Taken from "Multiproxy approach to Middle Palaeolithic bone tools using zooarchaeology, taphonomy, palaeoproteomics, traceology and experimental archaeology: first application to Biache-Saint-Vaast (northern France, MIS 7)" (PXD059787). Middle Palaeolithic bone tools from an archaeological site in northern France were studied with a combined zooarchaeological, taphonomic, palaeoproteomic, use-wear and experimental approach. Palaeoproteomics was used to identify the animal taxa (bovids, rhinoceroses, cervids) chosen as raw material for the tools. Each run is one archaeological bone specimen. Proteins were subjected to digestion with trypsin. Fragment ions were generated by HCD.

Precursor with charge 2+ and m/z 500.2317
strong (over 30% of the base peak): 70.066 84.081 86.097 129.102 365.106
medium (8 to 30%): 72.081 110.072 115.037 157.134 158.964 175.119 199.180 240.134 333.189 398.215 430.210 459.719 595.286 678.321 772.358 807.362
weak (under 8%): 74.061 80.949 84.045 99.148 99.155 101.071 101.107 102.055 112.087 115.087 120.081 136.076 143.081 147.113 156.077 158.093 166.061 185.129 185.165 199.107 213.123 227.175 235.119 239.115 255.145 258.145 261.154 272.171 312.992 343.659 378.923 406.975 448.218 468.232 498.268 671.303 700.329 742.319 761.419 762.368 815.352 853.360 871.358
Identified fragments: immonium E-H2O 84.045, immonium K-NH3 84.081, a(1) 101.107, immonium E 102.055, immonium R-NH3 112.087, immonium F 120.081, y(1)-NH3 158.093, y(1) 175.119, b(2)-H2O 240.134, b(2) 258.145, y(3) 333.189, y(4)-H2O 430.210, y(4) 448.218, prec-CH4SO^2+ 468.232, y(5) 595.286, y(6)-CH4SO 678.321, y(6) 742.319, y(7)-CH4SO 807.362, y(7)-H2O 853.360, y(7) 871.358
Peptide: KEM[Oxidation]FDSAR, 90%
Molecular formula: C41H66N12O15S
Error: -0.3 ppm
Bond coverage: 6 of 7
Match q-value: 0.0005
Neutral mass: 998.449 Da
Order taken from the database: S6-A7